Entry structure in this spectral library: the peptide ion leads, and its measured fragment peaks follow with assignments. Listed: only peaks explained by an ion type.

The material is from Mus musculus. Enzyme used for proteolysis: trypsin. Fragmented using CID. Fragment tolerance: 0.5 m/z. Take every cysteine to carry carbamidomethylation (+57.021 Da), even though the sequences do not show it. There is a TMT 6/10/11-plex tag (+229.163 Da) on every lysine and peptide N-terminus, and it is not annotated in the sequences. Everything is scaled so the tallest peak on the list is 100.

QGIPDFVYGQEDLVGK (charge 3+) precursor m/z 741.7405
BEGIN PEAKS
896.22 (100) b14^2+
433.24 (49) y2
846.72 (40) b13^2+
532.29 (12) y3
528.27 (10) b3
434.21 (9) y2 M+1
732.52 (9) b11^2+
376.19 (8) y1
735.76 (7) p-H2O^3+
533.23 (3) y3 M+1
529.26 (3) b3 M+1
538.03 (2) y8^2+
1149.41 (2) b8
619.34 (2) y9^2+
415.15 (2) b2
377.21 (2) y1 M+1
1150.44 (1) b8 M+1
1074.55 (1) y8
END PEAKS
How sure: 0.99

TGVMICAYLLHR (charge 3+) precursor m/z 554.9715
BEGIN PEAKS
618.38 (100) b4
701.28 (72) y5
425.31 (65) y3
466.83 (63) y7^2+
538.30 (62) y4
548.90 (60) p-H2O^3+
731.39 (60) b5
772.59 (58) y6
563.19 (41) b8^2+
962.40 (39) b7
312.24 (36) y2
932.40 (36) y7
523.24 (34) y8^2+
745.04 (33) b11^2+
481.72 (28) b7^2+
619.86 (28) b9^2+
487.24 (20) b3
539.29 (18) y4 M+1
446.22 (13) b6^2+
386.68 (13) y6^2+
1125.50 (11) b8
702.25 (10) y5 M+1
END PEAKS
How sure: 0.99

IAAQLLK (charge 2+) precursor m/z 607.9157
BEGIN PEAKS
599.16 (100) p-H2O^2+
872.50 (67) y6
376.27 (59) y1
839.52 (40) b6
343.37 (36) b1
726.34 (31) b5
489.29 (31) y2
801.44 (30) y5
414.24 (29) b2
485.24 (25) b3
602.32 (22) y3
613.27 (20) b4
840.54 (16) b6 M+1
730.35 (16) y4
873.47 (11) y6 M+1
713.32 (5) y4-NH3
377.12 (5) y1 M+1
END PEAKS
How sure: 0.99